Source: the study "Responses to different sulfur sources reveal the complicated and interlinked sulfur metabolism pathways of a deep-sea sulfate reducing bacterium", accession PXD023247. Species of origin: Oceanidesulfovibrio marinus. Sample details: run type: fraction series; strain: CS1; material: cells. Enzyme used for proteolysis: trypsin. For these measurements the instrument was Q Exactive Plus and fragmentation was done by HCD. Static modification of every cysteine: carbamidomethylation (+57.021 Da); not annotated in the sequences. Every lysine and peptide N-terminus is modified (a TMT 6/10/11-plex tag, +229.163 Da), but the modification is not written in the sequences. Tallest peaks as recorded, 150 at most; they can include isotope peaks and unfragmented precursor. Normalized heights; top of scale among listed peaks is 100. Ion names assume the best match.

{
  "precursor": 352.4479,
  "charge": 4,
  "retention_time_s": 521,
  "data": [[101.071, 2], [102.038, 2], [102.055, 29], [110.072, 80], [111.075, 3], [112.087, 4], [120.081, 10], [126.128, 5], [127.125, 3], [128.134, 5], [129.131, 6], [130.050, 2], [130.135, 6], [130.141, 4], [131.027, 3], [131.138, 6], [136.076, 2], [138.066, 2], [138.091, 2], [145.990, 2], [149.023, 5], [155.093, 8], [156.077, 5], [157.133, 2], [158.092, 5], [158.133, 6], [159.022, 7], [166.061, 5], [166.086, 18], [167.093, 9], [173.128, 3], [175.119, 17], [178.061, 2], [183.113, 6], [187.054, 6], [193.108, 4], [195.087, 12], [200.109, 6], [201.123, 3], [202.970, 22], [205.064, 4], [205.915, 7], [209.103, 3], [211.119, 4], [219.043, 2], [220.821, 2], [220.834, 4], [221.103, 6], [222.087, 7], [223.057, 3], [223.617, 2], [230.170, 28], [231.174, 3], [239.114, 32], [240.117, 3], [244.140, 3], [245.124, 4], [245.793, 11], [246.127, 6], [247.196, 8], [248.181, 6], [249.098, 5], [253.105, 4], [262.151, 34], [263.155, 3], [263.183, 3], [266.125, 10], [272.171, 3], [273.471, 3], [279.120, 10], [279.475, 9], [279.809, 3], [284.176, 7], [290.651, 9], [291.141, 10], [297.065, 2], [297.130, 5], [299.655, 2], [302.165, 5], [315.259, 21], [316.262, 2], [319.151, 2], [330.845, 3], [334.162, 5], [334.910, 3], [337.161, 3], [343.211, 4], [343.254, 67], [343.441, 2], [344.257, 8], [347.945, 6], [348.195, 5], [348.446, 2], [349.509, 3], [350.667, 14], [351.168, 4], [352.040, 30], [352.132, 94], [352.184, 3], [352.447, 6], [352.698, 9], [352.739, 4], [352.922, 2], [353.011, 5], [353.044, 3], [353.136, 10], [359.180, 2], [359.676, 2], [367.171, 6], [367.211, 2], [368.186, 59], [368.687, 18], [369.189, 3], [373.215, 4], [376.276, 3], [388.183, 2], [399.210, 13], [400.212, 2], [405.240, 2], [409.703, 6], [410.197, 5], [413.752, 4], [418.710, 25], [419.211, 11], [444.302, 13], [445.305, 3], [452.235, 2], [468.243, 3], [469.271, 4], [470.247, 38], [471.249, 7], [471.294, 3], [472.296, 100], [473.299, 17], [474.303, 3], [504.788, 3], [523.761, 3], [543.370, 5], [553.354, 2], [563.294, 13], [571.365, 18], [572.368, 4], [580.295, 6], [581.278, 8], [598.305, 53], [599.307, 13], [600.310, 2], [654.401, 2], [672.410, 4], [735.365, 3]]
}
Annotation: 101.071 immonium Q, 102.055 immonium E, 110.072 immonium H, 111.075 immonium H isotope, 112.087 immonium R-NH3, 126.128 reporter ion, 127.125 reporter ion, 128.134 reporter ion, 129.131 reporter ion, 130.135 reporter ion, 130.141 reporter ion, 131.138 reporter ion, 158.092 y1-NH3, 173.128 VT-CO internal, 175.119 y1, 183.113 VT-H2O internal, 200.109 y3++, 201.123 VT internal, 209.103 AH internal, 211.119 TH-CO internal, 221.103 TH-H2O internal, 230.170 tag ion, 231.174 tag ion isotope, 239.114 TH internal, 240.117 TH internal isotope, 244.140 y2-H2O, 245.124 y2-NH3, 245.793 y6+++, 246.127 y6+++ isotope, 262.151 y2, 263.155 y2 isotope, 266.125 HQ internal, 279.475 y7+++, 279.809 y7+++ isotope, 290.651 y5-H2O++, 291.141 y5-NH3++, 299.655 y5++, 315.259 a1, 316.262 a1 isotope, 337.161 HQA internal, 343.254 b1, 344.257 b1 isotope, 347.945 precursor-H2O++++, 348.195 precursor-H2O++++ isotope, 348.446 precursor-H2O++++ 2nd isotope, 352.447 precursor++++, 352.698 precursor++++ isotope, 359.180 y6-H2O++, 359.676 y6-NH3++, 367.171 THQ internal, 368.186 y6++, 368.687 y6++ isotope, 369.189 y6++ 2nd isotope, 399.210 y3, 400.212 y3 isotope, 405.240 b5++, 409.703 y7-H2O++, 410.197 y7-NH3++, 418.710 y7++, 419.211 y7++ isotope, 444.302 a2, 445.305 a2 isotope, 452.235 y4-H2O, 468.243 y8++, 469.271 b6++, 470.247 y4, 471.249 y4 isotope, 472.296 b2, 473.299 b2 isotope, 474.303 b2 2nd isotope, 504.788 b7++, 523.761 y9-H2O++, 543.370 a3, 553.354 b3-H2O, 571.365 b3, 572.368 b3 isotope, 580.295 y5-H2O, 581.278 y5-NH3, 598.305 y5, 599.307 y5 isotope, 600.310 y5 2nd isotope, 654.401 b4-H2O, 672.410 b4, 735.365 y6
Leading candidate: IEVTHQAHSR [firm, 99%]
Elemental formula: C57[13C]4H100N19[15N]O18 | Calculated mass: 1405.7629 Da | Share of listed intensity explained: 68% | Bond coverage: 9 of 9 | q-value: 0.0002 | Protein match: 4-hydroxy-tetrahydrodipicolinate reductase (dapB, A0ABX6NEU1) | Species: Oceanidesulfovibrio marinus